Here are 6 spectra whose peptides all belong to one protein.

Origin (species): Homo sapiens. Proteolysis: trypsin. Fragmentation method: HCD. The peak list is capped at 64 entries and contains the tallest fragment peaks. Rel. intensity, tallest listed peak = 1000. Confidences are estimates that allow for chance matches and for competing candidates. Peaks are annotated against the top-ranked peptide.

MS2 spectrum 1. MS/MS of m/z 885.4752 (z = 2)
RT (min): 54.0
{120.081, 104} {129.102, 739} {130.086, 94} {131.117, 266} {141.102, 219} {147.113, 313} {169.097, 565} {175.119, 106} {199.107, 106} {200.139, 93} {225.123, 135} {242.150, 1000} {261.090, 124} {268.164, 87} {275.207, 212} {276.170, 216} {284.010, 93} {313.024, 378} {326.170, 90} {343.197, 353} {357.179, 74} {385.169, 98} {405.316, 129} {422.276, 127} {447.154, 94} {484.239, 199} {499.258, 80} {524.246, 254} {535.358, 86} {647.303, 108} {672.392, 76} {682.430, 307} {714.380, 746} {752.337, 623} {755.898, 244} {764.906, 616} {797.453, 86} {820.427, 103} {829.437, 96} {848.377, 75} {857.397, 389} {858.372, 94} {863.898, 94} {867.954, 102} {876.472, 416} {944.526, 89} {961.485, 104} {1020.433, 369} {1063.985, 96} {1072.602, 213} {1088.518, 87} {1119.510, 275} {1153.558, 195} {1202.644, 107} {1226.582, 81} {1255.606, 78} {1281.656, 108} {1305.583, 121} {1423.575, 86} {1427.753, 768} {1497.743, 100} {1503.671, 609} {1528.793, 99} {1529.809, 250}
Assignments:
ion	m/z
y1	147.113
y2	275.207
y3	422.276
y4	535.358
y5	682.430
y6	797.453
y7	944.526
y8	1072.602
y11	1427.753
y11(2+)	714.380
y12	1528.793
y12(2+)	764.906
b2	242.150
b3	343.197
b9	1088.518
y1-H2O	129.102
y1-NH3	130.086
y12-H2O(2+)	755.898
y13-NH3(2+)	820.427
b2-NH3	225.123
b3-NH3	326.170
precursor-H2O(2+)	876.472
TP internal	199.107
KF internal	276.170
PEEK internal	484.239
Imm-F	120.081
Likeliest peptide: LQTPEEKFDFLFKK, 99%

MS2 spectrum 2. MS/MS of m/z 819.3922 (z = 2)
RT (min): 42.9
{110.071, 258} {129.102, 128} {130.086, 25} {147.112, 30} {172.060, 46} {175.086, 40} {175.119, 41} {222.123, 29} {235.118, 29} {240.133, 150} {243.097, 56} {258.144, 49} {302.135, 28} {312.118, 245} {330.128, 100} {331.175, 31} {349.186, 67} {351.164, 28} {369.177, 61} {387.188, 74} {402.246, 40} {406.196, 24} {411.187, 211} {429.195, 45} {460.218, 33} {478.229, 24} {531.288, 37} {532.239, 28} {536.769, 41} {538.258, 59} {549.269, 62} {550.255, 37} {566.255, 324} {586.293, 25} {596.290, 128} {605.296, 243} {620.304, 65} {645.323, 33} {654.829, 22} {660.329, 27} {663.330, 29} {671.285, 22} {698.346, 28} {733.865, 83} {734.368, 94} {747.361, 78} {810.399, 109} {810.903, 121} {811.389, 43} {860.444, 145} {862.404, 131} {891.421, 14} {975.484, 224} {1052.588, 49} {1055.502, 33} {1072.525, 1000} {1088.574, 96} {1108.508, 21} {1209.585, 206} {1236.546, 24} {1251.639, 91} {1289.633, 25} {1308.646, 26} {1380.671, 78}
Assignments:
ion	m/z
y1	175.119
y3	402.246
y4	531.288
y5	660.329
y6	747.361
y7	860.444
y9	1072.525
y9(2+)	536.769
y10	1209.585
y10(2+)	605.296
y11	1308.646
y11(2+)	654.829
y12(2+)	698.346
y13(2+)	733.865
b1	172.060
b2	243.097
b3	330.128
b4	429.195
b5	566.255
b8	891.421
b11	1236.546
y9-NH3	1055.502
y10-H2O(2+)	596.290
b3-H2O	312.118
b4-H2O	411.187
a3	302.135
a5	538.258
HP internal	235.118
ASV-H2O internal	240.133
ASV internal	258.144
PDISEE internal	671.285
Imm-H	110.071
y13(2+) 13C	734.368
Likeliest peptide: (+42.01)-EASVHPDISEELNR, 99%

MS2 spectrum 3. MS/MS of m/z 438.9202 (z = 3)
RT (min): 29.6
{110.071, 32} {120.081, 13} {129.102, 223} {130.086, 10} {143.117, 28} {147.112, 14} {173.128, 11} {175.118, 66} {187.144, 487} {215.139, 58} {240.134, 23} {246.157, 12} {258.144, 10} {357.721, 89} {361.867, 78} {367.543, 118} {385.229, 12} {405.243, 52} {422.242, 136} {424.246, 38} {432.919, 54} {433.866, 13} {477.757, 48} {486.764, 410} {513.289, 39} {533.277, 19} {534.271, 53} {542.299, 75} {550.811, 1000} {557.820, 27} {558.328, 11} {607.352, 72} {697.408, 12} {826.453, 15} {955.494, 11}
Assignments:
ion	m/z
y1	175.118
y2	246.157
y6(2+)	357.721
y7(2+)	422.242
y8(2+)	486.764
y9(2+)	550.811
y9(3+)	367.543
y10(2+)	607.352
b2	215.139
y3-NH3	385.229
y4-NH3	513.289
y6-NH3	697.408
y7-NH3	826.453
y8-NH3	955.494
y8-H2O(2+)	477.757
y9-NH3(2+)	542.299
a2	187.144
precursor-H2O(3+)	432.919
KE-H2O internal	240.134
KE internal	258.144
Likeliest peptide: TLKEEALQRAR, 99%

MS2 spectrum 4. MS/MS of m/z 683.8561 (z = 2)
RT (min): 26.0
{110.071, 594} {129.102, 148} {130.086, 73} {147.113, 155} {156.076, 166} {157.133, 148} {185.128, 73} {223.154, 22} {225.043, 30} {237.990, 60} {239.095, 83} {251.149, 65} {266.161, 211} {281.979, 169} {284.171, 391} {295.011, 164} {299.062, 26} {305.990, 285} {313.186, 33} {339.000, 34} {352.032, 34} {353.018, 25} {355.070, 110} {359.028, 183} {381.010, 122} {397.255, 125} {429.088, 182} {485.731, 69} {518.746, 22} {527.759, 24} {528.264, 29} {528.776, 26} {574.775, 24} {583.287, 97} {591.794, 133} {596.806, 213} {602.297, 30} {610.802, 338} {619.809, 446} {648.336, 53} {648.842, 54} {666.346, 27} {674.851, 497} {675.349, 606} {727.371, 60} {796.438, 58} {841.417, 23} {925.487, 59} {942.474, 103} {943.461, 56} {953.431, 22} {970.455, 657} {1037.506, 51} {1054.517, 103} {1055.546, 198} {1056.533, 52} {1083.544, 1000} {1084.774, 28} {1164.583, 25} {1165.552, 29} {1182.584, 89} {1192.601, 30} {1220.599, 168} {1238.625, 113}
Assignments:
ion	m/z
y1	147.113
y2	284.171
y3	397.255
y6	796.438
y7	925.487
y8	1054.517
y9	1182.584
y9(2+)	591.794
y10(2+)	648.336
b2	185.128
b3	313.186
b6	727.371
b7	841.417
b8	970.455
b8(2+)	485.731
b9	1083.544
b10	1220.599
b10(2+)	610.802
y1-H2O	129.102
y1-NH3	130.086
y2-H2O	266.161
y8-NH3	1037.506
y9-NH3	1165.552
y9-NH3(2+)	583.287
b8-NH3	953.431
a2	157.133
a9	1055.546
a10	1192.601
precursor-H2O(2+)	674.851
LH-CO internal	223.154
LH internal	251.149
Imm-H	110.071
y10(2+) 13C	648.842
precursor-H2O(2+) 13C	675.349
Likeliest peptide: ALQEERNELHK, 99%

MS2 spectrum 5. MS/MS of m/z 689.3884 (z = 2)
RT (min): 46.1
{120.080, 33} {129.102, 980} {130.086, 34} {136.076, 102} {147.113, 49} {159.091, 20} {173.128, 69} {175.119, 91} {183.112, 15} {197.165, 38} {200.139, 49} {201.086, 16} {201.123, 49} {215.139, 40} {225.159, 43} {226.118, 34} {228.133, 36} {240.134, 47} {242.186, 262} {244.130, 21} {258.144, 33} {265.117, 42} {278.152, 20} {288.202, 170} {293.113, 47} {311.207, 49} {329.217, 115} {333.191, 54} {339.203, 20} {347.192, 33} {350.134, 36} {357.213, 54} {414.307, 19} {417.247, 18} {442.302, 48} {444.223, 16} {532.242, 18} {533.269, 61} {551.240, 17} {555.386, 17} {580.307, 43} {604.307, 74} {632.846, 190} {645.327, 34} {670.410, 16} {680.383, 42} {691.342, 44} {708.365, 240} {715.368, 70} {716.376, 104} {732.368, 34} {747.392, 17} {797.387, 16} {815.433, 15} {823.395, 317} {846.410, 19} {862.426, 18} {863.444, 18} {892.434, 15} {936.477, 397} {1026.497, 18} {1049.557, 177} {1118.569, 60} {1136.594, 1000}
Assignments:
ion	m/z
y1	175.119
y2	288.202
y3	417.247
y4	580.307
y5	708.365
y6	823.395
y7	936.477
y8	1049.557
y9	1136.594
y10(2+)	632.846
b2	242.186
b3	329.217
b4	442.302
b5	555.386
b6	670.410
y5-NH3	691.342
b2-NH3	225.159
b3-H2O	311.207
a4	414.307
precursor-H2O(2+)	680.383
SI-CO internal	173.128
SI-H2O internal	183.112
SI internal	201.123
YE-CO internal	265.117
YE internal	293.113
Imm-Y	136.076
Likeliest peptide: LKSIIDQYELR, 99%

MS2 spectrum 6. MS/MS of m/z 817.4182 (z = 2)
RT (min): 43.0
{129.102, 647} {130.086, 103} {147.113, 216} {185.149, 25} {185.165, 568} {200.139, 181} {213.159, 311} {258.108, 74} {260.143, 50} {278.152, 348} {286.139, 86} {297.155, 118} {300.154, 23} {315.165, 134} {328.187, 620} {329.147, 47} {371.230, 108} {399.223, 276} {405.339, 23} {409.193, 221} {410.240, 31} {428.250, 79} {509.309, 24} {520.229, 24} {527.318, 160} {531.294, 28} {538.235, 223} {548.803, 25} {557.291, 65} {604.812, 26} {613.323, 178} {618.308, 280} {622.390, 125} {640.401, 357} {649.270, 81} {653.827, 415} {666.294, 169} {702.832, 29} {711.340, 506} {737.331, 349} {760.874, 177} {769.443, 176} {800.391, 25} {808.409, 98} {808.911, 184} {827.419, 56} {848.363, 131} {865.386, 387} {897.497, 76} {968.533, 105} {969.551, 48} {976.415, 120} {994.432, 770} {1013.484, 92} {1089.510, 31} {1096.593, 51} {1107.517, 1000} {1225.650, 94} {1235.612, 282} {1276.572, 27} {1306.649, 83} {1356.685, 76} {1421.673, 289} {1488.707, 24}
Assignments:
ion	m/z
y1	147.113
y2	278.152
y3	409.193
y4	538.235
y5	666.294
y6	737.331
y7	865.386
y8	994.432
y9	1107.517
y10	1235.612
y10(2+)	618.308
y11	1306.649
y11(2+)	653.827
y12	1421.673
y12(2+)	711.340
y13(2+)	760.874
b2	213.159
b3	328.187
b4	399.223
b5	527.318
b6	640.401
b7	769.443
b8	897.497
b9	968.533
b10	1096.593
b10(2+)	548.803
b11	1225.650
b11(2+)	613.323
b12	1356.685
y1-H2O	129.102
y1-NH3	130.086
y2-H2O	260.143
y4-H2O	520.229
y5-NH3	649.270
y7-NH3	848.363
y8-H2O	976.415
y9-H2O	1089.510
y12-NH3(2+)	702.832
b5-H2O	509.309
b6-H2O	622.390
b11-NH3(2+)	604.812
a2	185.165
a4	371.230
precursor-H2O(2+)	808.409
precursor-NH3(2+)	808.911
AK internal	200.139
EQ internal	258.108
VDA internal	286.139
DAK internal	315.165
EQA internal	329.147
DAKL internal	428.250
Likeliest peptide: LVDAKLEQAQEMMK, 99%

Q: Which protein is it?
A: Beta-taxilin (TXLNB, Q8N3L3).

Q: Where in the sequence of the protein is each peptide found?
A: EASVHPDISEELNR (48-61), LQTPEEKFDFLFKK (155-168), TLKEEALQRAR (227-237), LKSIIDQYELR (282-292), LVDAKLEQAQEMMK (309-322), ALQEERNELHK (446-456).

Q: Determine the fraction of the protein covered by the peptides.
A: Coverage: 75 of 684 residues, 11%.